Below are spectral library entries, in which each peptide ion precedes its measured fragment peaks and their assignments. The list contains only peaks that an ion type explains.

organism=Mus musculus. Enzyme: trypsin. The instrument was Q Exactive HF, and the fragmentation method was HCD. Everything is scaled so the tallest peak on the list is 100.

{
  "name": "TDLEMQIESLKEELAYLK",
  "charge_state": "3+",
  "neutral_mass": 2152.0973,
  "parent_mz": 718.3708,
  "peakList": [[101.071, 26, "imm Q"], [104.053, 23, "imm M"], [129.102, 67, "y1-H2O"], [130.086, 27, "y1-NH3"], [136.076, 55, "imm Y"], [147.112, 43, "y1"], [189.087, 58, "a2"], [199.070, 13, "b2-H2O"], [217.082, 100, "b2"], [260.196, 41, "y2"], [330.165, 19, "b3"], [358.160, 12, "DLE internal"], [423.261, 16, "y3"], [494.295, 14, "y4"], [607.380, 14, "y5"], [1106.646, 20, "y9"], [1193.668, 27, "y10"], [1322.709, 16, "y11"]]
}
Posterior probability: 99%